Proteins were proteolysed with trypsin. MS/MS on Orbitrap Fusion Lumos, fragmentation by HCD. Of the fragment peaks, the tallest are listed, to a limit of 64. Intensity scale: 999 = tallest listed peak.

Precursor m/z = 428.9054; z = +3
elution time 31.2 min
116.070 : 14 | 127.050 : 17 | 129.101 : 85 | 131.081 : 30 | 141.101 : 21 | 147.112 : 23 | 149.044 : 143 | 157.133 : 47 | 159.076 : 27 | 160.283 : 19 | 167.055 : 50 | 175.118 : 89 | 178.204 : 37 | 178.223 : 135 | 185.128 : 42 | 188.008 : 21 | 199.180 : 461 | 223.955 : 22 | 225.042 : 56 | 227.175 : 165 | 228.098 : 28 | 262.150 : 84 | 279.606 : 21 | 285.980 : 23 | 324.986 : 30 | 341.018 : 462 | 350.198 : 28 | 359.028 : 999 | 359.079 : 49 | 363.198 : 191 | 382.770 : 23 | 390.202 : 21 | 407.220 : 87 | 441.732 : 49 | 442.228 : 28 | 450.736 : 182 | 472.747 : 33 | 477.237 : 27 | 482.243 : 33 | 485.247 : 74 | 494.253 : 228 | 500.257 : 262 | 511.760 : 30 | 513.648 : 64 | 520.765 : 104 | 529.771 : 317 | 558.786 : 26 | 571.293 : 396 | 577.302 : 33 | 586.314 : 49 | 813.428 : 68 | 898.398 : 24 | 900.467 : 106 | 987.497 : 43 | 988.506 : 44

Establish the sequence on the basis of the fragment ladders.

The 3+ precursor ion, m/z 428.9054, has neutral mass 1283.694 Da.

y-ion series, C-terminus onward, starting at 19.018 (water plus a proton):
y1 175.118: +156.100 = R
y2 262.150: +87.032 = S
y3 363.198: +101.048 = T
y4 500.257: +137.059 = H
y5 571.293: +71.036 = A
y? 813.428: +242.135 = tentatively E + L/I, or K + N, order unknown
y? 900.467: +87.039 = S
y? 987.497: +87.030 = S
Gap from the last y ion to MH+: 297.20 = an open gap

Putting the steps together: [297.20]SS[242.135]AHTSR. This is not a full sequence.

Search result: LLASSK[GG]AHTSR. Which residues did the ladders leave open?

297.20 = LLA (calculated 297.205)
242.135 = K[GG] (calculated 242.138)
Whole peptide: calculated 1283.695 Da, measured 1283.694.

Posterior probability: 99%
Fragment assignments:
ion	m/z
a2	199.180
y5	571.293
y9^2	529.771
y4	500.257
y8^2	494.253
y3	363.198
y7^2	450.736
b2	227.175
y7	900.467
y9-18^2	520.765
y1	175.118
y6^2	407.220
y2	262.150
y8-18^2	485.247
y6	813.428
y7-18^2	441.732
y10^2	586.314
LA-28 internal	157.133
y8 iso1	988.506
y8	987.497
LA internal	185.128
y10-18^2	577.302
y4-18	482.243
AS-28 internal	131.081
y7-17^2	442.228
AS internal	159.076